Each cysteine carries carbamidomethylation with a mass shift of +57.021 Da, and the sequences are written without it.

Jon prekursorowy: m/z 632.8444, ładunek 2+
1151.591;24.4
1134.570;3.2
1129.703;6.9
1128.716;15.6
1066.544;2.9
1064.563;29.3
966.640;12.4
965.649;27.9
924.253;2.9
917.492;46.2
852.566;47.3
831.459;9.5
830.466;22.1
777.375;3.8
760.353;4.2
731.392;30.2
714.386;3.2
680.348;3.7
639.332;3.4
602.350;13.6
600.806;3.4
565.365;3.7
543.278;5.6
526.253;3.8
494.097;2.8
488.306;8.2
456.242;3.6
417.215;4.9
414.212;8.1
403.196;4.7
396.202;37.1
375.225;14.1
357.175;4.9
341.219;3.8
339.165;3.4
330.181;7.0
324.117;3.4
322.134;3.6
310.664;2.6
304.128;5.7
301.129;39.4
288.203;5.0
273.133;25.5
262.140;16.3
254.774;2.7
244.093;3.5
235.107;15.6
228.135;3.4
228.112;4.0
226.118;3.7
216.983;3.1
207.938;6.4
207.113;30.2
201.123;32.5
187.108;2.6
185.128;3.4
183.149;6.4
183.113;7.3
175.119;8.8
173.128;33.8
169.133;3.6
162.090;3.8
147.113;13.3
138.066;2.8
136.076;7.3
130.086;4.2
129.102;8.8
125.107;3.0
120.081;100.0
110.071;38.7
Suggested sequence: ISFSVENLLDK
Probability: 65%
Competing matches: LSFSVENLLDK (confidence 30%)
Annotation (first sequence): 120.081 -> F immonium | 917.492 -> y8 | 173.128 -> a2 | 201.123 -> b2 | 731.392 -> y6 | 207.113 -> SF-CO internal | 1064.563 -> y9 | 1151.591 -> y10 | 830.466 -> y7 | 262.140 -> y2 | 235.107 -> SF internal | 375.225 -> y3 | 602.350 -> y5 | 147.113 -> y1 | 129.102 -> y1-H2O | 488.306 -> y4 | 183.113 -> b2-H2O | 330.181 -> b3-H2O | 357.175 -> ENL internal | 417.215 -> b4-H2O | 760.353 -> b7-NH3 | 130.086 -> y1-NH3 | 341.219 -> NLL internal | 777.375 -> b7 | 456.242 -> VENL internal | 244.093 -> EN internal | 339.165 -> ENL-H2O internal | 228.135 -> NL internal | 1134.570 -> y10-NH3 | 187.108 -> SV internal

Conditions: Proteins were subjected to digestion with trypsin. The fragmentation method was HCD, and the measurements were made on Q Exactive.